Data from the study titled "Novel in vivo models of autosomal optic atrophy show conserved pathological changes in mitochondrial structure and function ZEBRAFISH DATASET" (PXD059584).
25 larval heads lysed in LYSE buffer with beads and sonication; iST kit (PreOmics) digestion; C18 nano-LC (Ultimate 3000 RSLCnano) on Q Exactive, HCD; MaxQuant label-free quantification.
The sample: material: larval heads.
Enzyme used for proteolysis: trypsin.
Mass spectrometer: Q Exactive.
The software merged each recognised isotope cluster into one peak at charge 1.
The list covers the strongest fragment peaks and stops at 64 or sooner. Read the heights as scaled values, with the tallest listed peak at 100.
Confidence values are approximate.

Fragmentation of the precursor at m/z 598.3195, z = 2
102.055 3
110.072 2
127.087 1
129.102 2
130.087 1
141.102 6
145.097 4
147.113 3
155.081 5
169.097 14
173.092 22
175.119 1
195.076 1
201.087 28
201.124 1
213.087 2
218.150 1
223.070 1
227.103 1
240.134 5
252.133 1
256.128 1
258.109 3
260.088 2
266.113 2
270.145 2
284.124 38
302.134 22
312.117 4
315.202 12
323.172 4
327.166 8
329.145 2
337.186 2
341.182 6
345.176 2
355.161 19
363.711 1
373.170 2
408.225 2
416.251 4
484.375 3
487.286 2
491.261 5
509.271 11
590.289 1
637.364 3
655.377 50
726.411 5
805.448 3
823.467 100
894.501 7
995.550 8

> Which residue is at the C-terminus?
Lysine [K].

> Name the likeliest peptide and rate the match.
AETAPAPAATPAK (99%)

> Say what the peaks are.
y1 at 147.113; y2 at 218.150; y3 at 315.202; y4 at 416.251; y5 at 487.286; y7 at 655.377; y8 at 726.411; y8++ at 363.711; y9 at 823.467; y10 at 894.501; y11 at 995.550; b2 at 201.087; b3 at 302.134; b4 at 373.170; y1-H2O at 129.102; y1-NH3 at 130.087; y2-NH3 at 201.124; y7-H2O at 637.364; b3-H2O at 284.124; b4-H2O at 355.161; a2 at 173.092; a4 at 345.176; int(AP-CO) at 141.102; int(AP) at 169.097; int(APA) at 240.134; int(TAP-H2O) at 252.133; int(TAP) at 270.145; int(APAP) at 337.186; int(TAPA) at 341.182; int(PAPAA) at 408.225; int(PAPAAT) at 509.271; E immonium at 102.055

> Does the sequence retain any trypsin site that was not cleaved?
There are none.